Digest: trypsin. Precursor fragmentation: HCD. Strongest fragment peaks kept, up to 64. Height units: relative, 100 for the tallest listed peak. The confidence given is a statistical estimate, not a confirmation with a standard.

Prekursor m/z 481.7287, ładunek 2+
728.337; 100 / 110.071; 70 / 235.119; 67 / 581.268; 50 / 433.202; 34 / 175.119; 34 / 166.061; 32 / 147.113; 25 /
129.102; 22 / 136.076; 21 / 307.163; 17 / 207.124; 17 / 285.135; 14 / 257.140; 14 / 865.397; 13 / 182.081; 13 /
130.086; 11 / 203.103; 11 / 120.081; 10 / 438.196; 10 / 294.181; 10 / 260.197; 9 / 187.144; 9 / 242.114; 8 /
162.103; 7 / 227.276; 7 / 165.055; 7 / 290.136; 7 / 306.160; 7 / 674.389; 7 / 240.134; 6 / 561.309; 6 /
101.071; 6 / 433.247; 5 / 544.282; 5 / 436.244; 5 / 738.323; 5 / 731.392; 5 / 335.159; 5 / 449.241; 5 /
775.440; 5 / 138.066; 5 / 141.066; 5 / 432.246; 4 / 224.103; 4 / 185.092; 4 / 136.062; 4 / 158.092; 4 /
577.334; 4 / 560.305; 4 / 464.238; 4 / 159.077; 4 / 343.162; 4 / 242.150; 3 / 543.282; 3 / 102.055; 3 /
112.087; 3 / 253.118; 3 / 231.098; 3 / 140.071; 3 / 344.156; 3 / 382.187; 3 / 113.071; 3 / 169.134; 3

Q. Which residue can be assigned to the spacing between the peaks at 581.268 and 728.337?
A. Observed difference: 147.069. Matching residue: phenylalanine (F). Residue mass: 147.068.

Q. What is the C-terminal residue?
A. The residue is arginine (R).

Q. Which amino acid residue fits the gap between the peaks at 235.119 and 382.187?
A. Delta = 147.068; match: phenylalanine (F) (residue mass 147.068).

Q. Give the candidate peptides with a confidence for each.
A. PHFGYADR
Certainty: good

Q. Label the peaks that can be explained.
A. 110.07 H immonium, 112.09 R-NH3 immonium, 120.08 F immonium, 136.08 Y immonium, 158.09 y(1)-NH3, 175.12 y(1), 207.12 a(2), 235.12 b(2), 257.14 internal HF-CO, 285.14 internal HF, 344.16 y(3)-NH3, 382.19 b(3), 433.20 y(7)²⁺, 581.27 y(5), 728.34 y(6), 865.40 y(7)

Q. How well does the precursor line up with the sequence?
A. Expected m/z 481.7276; deviation +2.3 ppm.

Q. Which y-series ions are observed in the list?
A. y1, y5, y6 and y7.

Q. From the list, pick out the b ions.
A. b2 and b3.

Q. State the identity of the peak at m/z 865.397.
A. Assignment for m/z 865.397: y(7), i.e. the last 7 residues (HFGYADR), charge 1+.